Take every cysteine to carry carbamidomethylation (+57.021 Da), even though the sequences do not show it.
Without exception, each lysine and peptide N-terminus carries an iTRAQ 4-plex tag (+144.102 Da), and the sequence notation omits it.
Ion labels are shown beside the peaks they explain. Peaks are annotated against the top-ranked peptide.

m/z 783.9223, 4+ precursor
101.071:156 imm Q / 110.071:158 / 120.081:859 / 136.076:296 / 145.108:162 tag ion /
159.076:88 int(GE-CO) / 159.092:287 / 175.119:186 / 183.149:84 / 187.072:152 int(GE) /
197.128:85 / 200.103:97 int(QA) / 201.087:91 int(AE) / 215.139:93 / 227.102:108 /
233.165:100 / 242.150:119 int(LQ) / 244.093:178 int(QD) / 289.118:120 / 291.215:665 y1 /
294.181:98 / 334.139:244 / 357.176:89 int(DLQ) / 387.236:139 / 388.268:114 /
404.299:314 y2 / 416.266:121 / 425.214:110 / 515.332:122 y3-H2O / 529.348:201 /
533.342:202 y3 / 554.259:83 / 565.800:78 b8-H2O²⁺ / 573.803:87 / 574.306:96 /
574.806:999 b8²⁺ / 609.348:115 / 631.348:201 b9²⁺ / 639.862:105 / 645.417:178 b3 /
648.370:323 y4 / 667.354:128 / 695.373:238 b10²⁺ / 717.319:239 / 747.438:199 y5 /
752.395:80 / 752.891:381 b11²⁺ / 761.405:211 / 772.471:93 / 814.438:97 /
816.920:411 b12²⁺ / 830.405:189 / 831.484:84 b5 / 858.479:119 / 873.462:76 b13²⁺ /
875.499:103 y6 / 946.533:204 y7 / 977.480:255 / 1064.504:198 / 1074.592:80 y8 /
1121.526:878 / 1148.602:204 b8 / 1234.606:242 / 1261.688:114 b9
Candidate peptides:
  KLDGETTDLQDQIAELQAQVDELK, probability 99%
Modified residues: only the fixed ones
Formula: C126[13C]9H226N33[15N]3O48
Calculated mass: 3131.6563 Da
Mass error: +1.2 ppm
Share of listed intensity explained: 49%
Source protein: Myosin-10 (Myh10, Q61879)
Location: 1059-1082
Taxon: Mus musculus
Observed mass: 3131.660 Da
Residues the ladder does not order: K1-D3, G4-E5, T6-D8, A14-L16

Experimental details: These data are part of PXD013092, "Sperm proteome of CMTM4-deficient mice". Organism of origin: Mus musculus. Cmtm4 knockout mice made by CRISPR-Cas9 show male infertility. Sperm proteins from pooled knockout and wild-type mice were compared by iTRAQ-labelled quantitative proteomics. The sample: material: sperm; itraq mix: Cmtm4 knockout and wild type. Enzyme used for proteolysis: trypsin. Mass spectrometer: Q Exactive.